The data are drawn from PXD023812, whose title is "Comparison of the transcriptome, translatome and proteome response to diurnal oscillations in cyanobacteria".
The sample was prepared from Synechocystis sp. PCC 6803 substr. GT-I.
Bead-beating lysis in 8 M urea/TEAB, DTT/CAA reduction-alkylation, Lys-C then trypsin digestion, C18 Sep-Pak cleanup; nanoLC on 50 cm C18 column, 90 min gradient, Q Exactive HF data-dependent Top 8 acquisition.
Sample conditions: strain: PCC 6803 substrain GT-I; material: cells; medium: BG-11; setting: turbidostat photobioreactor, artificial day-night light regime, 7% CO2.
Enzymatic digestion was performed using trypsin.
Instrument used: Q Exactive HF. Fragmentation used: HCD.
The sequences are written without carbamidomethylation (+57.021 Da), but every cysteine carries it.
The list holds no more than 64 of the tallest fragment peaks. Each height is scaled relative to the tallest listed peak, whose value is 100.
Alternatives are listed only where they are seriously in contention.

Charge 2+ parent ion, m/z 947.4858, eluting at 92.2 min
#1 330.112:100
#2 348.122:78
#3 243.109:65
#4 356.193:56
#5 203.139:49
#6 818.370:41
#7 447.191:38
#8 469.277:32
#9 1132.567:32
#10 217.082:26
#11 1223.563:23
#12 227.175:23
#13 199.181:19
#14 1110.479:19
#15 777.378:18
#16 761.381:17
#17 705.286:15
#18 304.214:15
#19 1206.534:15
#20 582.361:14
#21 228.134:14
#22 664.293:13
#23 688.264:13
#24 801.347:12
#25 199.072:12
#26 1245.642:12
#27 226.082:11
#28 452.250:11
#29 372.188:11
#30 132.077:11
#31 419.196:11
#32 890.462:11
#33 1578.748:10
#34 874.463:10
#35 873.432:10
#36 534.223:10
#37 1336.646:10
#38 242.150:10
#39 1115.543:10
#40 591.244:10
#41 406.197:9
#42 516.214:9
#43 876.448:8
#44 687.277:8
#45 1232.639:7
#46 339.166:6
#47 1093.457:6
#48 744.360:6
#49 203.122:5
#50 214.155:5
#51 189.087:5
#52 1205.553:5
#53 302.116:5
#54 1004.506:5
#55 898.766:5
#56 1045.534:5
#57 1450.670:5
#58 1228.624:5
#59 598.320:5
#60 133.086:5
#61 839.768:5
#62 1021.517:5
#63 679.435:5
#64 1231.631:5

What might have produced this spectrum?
{"DTMVSGNIYELLNQIIA": "almost certain"}

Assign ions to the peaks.
a2	189.087
b2-H2O	199.072
int(LL-CO)	199.181
y2	203.139
int(QI-CO)	214.155
b2	217.082
int(LL)	227.175
int(NI)	228.134
int(QI)	242.150
int(NQ)	243.109
b3-H2O	330.112
b3	348.122
int(LNQ)	356.193
int(SGNI)	372.188
int(IYE)	406.197
a4	419.196
b4	447.191
int(LLNQ)	469.277
b5-H2O	516.214
b5	534.223
b6	591.244
b7-H2O	687.277
b7-NH3	688.264
b7	705.286
b8-NH3	801.347
b8	818.370
b10-NH3	1093.457
b10	1110.479
b11-H2O	1205.553
b11-NH3	1206.534
b11	1223.563
b12	1336.646
b14	1578.748

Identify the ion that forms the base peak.
m/z 330.112 is due to b3-H2O, that is, the first 3 residues (DTM), charge 1+ after loss of water.